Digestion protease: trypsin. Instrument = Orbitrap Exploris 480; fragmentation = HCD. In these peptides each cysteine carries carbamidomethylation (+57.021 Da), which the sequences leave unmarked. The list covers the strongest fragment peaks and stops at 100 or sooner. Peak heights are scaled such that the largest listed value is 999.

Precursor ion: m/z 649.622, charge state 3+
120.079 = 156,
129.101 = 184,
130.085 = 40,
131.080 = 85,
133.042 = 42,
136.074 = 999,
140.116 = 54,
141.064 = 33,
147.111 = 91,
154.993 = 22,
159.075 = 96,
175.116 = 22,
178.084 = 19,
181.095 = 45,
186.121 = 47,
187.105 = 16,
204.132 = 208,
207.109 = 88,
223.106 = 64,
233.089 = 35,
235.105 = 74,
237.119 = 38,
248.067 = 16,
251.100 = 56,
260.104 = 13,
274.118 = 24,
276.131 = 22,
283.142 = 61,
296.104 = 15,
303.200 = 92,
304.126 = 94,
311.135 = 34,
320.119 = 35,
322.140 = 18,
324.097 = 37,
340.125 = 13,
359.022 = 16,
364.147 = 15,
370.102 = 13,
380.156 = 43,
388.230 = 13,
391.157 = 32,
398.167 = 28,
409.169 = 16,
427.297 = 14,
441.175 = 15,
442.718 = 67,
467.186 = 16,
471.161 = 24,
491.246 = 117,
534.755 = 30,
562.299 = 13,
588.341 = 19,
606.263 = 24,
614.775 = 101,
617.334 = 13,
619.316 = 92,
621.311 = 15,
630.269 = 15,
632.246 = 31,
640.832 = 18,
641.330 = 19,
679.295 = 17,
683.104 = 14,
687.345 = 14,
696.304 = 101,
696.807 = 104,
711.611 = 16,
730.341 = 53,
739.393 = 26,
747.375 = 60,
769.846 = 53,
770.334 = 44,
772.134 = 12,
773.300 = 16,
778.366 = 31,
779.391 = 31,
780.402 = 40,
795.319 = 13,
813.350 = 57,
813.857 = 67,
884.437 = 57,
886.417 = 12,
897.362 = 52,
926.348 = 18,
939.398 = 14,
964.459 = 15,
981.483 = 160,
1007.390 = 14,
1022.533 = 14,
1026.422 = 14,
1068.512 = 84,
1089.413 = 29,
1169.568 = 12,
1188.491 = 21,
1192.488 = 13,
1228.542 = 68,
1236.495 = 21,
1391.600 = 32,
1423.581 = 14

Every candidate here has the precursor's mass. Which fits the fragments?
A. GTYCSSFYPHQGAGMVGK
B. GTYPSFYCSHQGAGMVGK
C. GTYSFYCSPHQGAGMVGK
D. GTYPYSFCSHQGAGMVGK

C. In terms of matched b and y ions, the counts are 13 for A, 11 for B, 20 for C and 11 for D.

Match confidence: 0.99
Identified fragments:
- imm. F, 120.079
- y(1)-H2O, 129.101
- y(1)-NH3, 130.085
- a(2), 131.080
- imm. C(cam), 133.042
- imm. Y, 136.074
- b(2)-H2O, 141.064
- y(1), 147.111
- b(2), 159.075
- y(2)-H2O, 186.121
- y(2)-NH3, 187.105
- y(2), 204.132
- internal SF-CO, 207.109
- internal YS-CO, 223.106
- internal YS-H2O, 233.089
- internal SF, 235.105
- internal CS, 248.067
- internal YS, 251.100
- internal AGM, 260.104
- internal FY-CO, 283.142
- internal YC-CO, 296.104
- y(3), 303.200
- b(3)-H2O, 304.126
- internal FY, 311.135
- b(3), 322.140
- internal YC, 324.097
- internal YSF-H2O, 380.156
- b(4)-H2O, 391.157
- internal YSF, 398.167
- b(4), 409.169
- y(9)++, 442.718
- internal FYC, 471.161
- y(10)++, 491.246
- y(11)++, 534.755
- y(6), 562.299
- y(12)-NH3++, 606.263
- y(12)++, 614.775
- y(7), 619.316
- y(13)++, 696.304
- y(13)++ isotope, 696.807
- y(8)-NH3, 730.341
- y(8), 747.375
- y(14)++, 769.846
- y(15)++, 813.350
- y(15)++ isotope, 813.857
- y(9), 884.437
- y(10)-NH3, 964.459
- y(10), 981.483
- y(11), 1068.512
- y(12), 1228.542
- y(13), 1391.600